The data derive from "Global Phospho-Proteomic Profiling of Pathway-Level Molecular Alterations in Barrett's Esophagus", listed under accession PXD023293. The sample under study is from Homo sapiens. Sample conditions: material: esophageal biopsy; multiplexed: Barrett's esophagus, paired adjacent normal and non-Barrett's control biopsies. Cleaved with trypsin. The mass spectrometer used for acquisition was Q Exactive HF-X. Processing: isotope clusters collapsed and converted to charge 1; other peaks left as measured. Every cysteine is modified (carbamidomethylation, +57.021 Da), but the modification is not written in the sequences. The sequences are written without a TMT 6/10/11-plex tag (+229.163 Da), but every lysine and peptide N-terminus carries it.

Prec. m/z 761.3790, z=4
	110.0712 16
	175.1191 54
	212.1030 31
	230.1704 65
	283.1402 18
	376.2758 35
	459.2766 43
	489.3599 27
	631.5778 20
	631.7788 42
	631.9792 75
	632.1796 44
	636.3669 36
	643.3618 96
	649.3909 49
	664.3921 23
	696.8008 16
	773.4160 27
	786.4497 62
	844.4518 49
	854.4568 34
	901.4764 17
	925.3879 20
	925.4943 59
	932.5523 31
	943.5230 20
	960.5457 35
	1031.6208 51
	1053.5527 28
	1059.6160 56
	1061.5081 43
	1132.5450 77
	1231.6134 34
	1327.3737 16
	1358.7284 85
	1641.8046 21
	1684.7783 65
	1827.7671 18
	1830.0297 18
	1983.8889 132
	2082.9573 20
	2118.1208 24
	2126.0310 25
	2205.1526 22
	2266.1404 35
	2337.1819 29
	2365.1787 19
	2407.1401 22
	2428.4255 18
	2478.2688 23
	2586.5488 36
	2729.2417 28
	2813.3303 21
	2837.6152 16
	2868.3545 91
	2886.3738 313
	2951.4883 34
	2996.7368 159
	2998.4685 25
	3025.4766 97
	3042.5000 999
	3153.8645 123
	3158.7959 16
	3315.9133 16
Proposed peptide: SYRPGAVVPSDKNCQSCLCTER, 0.90
Chemical formula: C120[13C]8H210N36[15N]2O41S3 | Calculated mass: 3041.4887 Da | Backbone bonds with an ion: 10 of 21 | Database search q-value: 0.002 | Measured neutral mass: 3041.487 Da | Stretches of unproven order: S1-R3, P4-V7, P9-D11, K12-N13, C14-Q15, C19-E21
Fragment matches:
| m/z | ion |
|---|---|
| 3042.50 | p |
| 1983.89 | y14 |
| 1358.73 | b11 |
| 230.17 | whole tag |
| 1684.78 | y11 |
| 1059.62 | b8 |
| 175.12 | y1 |
| 1031.62 | a8 |
| 844.45 | b6-NH3 |
| 636.37 | b3 |
| 960.55 | b7 |
| 932.55 | a7 |
| 2337.18 | a17 |
| 773.42 | b5-NH3 |
| 2118.12 | b15 |
| 2478.27 | b18 |
| 2205.15 | b16 |
| 2407.14 | y19 |
| 925.39 | y7 |
| 2082.96 | y15 |
| 943.52 | b7-NH3 |
| 2365.18 | b17 |
| 1830.03 | b13 |